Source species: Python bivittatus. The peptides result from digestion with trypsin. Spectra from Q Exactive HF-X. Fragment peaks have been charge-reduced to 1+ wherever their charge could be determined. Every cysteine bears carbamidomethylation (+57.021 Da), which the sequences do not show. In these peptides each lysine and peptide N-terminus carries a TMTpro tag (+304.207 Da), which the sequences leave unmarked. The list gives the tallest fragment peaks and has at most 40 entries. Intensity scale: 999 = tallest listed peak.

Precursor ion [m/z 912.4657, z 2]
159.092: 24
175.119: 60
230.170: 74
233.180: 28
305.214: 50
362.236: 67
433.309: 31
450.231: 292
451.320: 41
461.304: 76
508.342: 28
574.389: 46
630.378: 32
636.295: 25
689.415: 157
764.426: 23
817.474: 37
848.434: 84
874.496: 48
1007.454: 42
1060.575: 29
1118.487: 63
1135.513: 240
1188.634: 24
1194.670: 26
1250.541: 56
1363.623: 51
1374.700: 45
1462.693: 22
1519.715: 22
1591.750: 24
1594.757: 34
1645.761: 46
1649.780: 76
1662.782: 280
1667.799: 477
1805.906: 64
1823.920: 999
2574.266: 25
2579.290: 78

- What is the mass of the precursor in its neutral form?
  1822.917 Da, found by subtracting 1.00728 from the m/z and multiplying the difference by 2.

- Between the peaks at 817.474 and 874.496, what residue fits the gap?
  They sit 57.022 apart, and that matches glycine (G) (residue mass 57.021).

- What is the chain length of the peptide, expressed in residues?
  Peptide length = 14 residues.

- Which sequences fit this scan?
  1. GVLDQGWQADSSTR (prob. 99%)

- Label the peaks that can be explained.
  159.092 [immonium W] | 175.119 [y1] | 305.214 [tag ion] | 362.236 [b1] | 433.309 [a2] | 450.231 [y4] | 461.304 [b2] | 574.389 [b3] | 636.295 [y6] | 689.415 [b4] | 817.474 [b5] | 874.496 [b6] | 1007.454 [y9] | 1060.575 [b7] | 1118.487 [y10-NH3] | 1135.513 [y10] | 1188.634 [b8] | 1250.541 [y11] | 1363.623 [y12] | 1374.700 [b10] | 1462.693 [y13] | 1823.920 [precursor]